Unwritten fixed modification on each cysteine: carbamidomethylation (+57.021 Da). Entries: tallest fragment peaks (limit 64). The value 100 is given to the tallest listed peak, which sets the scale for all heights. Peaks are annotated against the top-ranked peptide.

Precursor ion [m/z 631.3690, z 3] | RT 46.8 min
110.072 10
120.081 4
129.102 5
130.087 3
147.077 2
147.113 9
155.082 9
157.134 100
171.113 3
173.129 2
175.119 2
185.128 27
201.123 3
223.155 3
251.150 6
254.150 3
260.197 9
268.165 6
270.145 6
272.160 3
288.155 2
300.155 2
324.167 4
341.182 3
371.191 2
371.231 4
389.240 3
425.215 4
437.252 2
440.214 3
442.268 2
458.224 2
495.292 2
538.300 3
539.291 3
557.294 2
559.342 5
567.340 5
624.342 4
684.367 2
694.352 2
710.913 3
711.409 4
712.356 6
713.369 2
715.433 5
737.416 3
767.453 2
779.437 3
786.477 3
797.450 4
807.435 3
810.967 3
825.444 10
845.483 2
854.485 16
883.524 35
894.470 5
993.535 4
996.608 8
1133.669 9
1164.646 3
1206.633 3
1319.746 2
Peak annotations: 147.113 y1+ +K, 260.197 y2+ +I, 389.240 y3+ +E, 559.342 y5+ +GI, 715.433 y7+ +GV, 786.477 y8+ +A, 883.524 y9+ +P, 442.268 y9++, 996.608 y10+ +L, 1133.669 y11+ +H, 567.340 y11++, 710.913 y14++ +TSV, 767.453 y15++ +L, 810.967 y16++ +S, 854.485 y17++ +S, 185.128 b2+ +AI, 272.160 b3+ +S, 129.102 y1-H2O+, 130.087 y1-NH3+, 371.231 y3-H2O+, 845.483 y17-H2O++, 254.150 b3-H2O+, 341.182 b4-H2O+, 157.134 a2+, 171.113 internal GI, 173.129 internal IS-CO, 201.123 internal IS, 223.155 internal HL-CO, 251.150 internal HL, 270.145 internal ISS-H2O, 288.155 internal ISS, 300.155 internal GIE, 324.167 internal SVH, 425.215 internal TSVH, 437.252 internal SVHL, 495.292 internal PAGVGI, 110.072 imm H, 711.409 y14++ M+1
Candidate: AISSLTSVHLPAGVGIEIK
Match confidence: high
PTMs: none
Monoisotopic mass: 1891.0779 Da
Precursor error: +3.9 ppm
Precursor neutral mass: 1891.085 Da
Order taken from the database: A1-I2, T6-V8, G13-V14, G15-I16

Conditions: Digest: trypsin. Fragment spectra were generated by HCD and measured on Q Exactive HF.